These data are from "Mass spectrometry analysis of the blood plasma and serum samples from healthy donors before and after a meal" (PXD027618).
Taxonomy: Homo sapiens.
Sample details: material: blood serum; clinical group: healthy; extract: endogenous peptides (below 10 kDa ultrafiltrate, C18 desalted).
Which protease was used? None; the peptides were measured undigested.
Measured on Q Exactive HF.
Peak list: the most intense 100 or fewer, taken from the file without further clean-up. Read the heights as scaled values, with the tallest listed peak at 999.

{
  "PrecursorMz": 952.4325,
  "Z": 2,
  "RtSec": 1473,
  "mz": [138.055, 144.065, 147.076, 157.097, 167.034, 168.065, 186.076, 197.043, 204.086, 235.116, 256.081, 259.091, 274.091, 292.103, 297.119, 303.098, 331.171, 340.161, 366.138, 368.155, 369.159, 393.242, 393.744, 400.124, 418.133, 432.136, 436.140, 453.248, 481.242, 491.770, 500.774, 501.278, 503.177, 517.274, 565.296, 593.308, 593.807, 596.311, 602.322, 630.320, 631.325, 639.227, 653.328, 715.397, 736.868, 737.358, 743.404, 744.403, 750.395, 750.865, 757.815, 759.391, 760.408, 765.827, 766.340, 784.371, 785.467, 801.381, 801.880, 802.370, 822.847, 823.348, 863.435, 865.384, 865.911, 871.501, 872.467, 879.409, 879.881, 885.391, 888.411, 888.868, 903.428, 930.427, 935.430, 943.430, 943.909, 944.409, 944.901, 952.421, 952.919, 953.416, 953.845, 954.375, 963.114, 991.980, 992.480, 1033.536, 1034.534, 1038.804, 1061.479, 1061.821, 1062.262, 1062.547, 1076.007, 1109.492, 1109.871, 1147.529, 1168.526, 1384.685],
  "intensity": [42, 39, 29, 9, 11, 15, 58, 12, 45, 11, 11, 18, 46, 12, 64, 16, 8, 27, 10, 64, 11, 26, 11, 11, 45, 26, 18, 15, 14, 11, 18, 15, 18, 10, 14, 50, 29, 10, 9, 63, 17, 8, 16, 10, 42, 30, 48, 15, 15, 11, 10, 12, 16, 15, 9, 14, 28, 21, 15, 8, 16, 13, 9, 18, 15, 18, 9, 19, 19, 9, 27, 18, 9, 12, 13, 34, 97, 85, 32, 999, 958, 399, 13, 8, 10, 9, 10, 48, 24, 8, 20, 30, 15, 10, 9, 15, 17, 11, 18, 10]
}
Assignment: (ac)-MEEASEGGGNDRVRNLQ - 0.99
Monoisotopic mass: 1902.8490 Da; Precursor error: +0.8 ppm; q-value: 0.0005; Observed mass: 1902.850 Da
Matched peaks: 943.909 -> p-NH3++; 944.409 -> p-NH3++ M+1; 593.308 -> y11++; 736.868 -> y14++; 943.430 -> p-H2O++; 593.807 -> y11++ M+1; 147.076 -> y1; 785.467 -> y6; 432.136 -> b3; 801.381 -> y15++; 879.409 -> b16++; 503.177 -> b4; 822.847 -> b15++; 303.098 -> b2; 801.880 -> y15++ M+1; 865.911 -> y16++; 765.827 -> b14++; 823.348 -> b15++ M+1